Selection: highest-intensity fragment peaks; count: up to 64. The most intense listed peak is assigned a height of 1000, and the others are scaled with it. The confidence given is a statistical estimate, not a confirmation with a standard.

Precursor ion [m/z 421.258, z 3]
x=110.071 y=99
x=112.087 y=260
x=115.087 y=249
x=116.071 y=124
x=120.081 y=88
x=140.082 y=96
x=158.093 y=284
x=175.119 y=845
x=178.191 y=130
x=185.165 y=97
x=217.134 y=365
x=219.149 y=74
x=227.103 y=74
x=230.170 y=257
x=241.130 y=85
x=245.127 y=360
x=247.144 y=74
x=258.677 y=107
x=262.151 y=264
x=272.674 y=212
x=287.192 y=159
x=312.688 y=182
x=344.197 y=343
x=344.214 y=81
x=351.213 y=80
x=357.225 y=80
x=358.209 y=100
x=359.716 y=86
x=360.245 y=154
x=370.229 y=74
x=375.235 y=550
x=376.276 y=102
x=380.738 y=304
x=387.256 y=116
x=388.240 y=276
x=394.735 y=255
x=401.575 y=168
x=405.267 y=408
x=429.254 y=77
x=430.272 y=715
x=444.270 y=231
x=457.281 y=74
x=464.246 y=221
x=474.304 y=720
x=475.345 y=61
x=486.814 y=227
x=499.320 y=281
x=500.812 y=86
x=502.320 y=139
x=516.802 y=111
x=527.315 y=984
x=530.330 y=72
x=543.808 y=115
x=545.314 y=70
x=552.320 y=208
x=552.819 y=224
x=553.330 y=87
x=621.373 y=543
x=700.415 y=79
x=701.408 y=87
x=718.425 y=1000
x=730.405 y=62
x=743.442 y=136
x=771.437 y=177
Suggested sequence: (tmt)-GTRPFVISR (confidence 99%)
Molecular formula: C54[13C]4H97N16[15N]O14
Backbone bonds with an ion: 8 of 8
Protein's organism: Homo sapiens
Annotation: 175.119 y1, 262.151 y2, 375.235 y3, 474.304 y4, 621.373 y5, 718.425 y6, 359.716 y6^2, 287.192 b1, 388.240 b2, 272.674 b3^2, 394.735 b5^2, 444.270 b6^2, 500.812 b7^2, 158.093 y1-17, 245.127 y2-17, 357.225 y3-18, 358.209 y3-17, 457.281 y4-17, 700.415 y6-18, 429.254 y7-17^2, 370.229 b2-18, 527.315 b3-17, 312.688 b4-17^2, 771.437 b5-17, 360.245 a2, 219.149 int(FV-28), 247.144 int(FV), 344.197 int(PFV), 112.087 imm(R-17), 120.081 imm(F), 230.170 whole tag

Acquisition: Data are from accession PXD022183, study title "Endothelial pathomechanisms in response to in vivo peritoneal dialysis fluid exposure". Source organism: Homo sapiens. Micro-dissected arteriolar rings lysed in urea/thiourea/CHAPS buffer, FASP tryptic digestion, TMT 10-plex labelling, pooled, high-pH reverse-phase offline fractionation, low-pH nano-LC-MS/MS with data-dependent top-15 HCD on Orbitrap. Cleaved with trypsin. Instrument: Q Exactive; fragmentation: HCD.